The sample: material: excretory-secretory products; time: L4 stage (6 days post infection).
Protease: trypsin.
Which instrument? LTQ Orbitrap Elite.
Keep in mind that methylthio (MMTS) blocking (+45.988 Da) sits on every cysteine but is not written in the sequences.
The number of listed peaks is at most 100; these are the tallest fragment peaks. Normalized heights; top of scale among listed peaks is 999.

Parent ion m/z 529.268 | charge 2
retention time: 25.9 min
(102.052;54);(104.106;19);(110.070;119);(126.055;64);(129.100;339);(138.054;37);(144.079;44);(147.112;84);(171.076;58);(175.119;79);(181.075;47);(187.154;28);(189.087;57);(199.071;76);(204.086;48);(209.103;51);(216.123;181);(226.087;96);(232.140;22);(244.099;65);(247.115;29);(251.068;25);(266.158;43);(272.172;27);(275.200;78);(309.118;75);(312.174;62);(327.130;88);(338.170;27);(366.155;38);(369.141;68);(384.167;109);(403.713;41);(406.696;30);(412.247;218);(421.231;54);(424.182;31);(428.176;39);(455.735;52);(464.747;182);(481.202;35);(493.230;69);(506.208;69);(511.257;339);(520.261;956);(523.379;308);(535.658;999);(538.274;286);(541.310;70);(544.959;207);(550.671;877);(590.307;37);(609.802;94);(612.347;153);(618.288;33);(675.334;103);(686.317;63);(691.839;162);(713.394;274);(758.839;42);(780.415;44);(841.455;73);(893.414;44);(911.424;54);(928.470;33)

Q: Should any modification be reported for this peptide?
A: No, there is none to report.

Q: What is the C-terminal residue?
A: That is lysine (K).

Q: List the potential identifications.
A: ESQTAEHKK
Confidence: 99%

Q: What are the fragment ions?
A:
110.070,H immonium
147.112,y1
189.087,a2
199.071,b2-H2O
327.130,b3-H2O
421.231,y7^2
428.176,b4-H2O
464.747,y8^2
520.261,parent-H2O^2
541.310,y4
612.347,y5
713.394,y6
841.455,y7
893.414,b8-H2O
911.424,b8

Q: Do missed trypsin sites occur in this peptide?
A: Missed cleavages: 1; C-terminal to K8.